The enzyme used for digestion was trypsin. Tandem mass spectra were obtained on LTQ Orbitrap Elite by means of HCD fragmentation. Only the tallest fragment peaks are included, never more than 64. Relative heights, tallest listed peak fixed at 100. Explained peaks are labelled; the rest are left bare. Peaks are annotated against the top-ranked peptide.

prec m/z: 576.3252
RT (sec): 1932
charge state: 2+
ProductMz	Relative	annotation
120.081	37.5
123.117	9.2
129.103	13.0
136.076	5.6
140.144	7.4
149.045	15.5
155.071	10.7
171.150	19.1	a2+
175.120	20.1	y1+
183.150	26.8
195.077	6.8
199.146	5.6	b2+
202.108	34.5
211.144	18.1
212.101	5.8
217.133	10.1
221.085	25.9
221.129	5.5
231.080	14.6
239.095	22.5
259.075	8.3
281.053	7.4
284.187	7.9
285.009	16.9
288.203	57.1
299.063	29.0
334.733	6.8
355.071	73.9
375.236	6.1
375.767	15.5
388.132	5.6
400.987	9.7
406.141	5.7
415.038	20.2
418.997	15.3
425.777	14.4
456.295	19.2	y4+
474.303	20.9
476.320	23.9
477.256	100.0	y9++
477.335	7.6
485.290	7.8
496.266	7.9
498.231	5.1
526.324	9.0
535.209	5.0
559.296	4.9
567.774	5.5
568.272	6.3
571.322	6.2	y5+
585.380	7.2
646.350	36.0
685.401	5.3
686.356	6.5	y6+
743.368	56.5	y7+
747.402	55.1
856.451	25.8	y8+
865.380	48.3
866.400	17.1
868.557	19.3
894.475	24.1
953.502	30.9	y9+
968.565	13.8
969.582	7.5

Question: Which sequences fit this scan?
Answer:
#1 VVPLGDDLPAR [99%]

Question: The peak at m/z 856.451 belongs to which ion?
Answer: That's y8+ at m/z 856.451, in other words the last 8 residues (LGDDLPAR), charge 1+.

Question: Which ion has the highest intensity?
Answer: The peak at m/z 477.256 is the ion y9++, which here means the last 9 residues (PLGDDLPAR), charge 2+.

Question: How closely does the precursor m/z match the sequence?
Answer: Compared with the calculated m/z (576.3246), the error amounts to +1.1 ppm.

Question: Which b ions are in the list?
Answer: b2.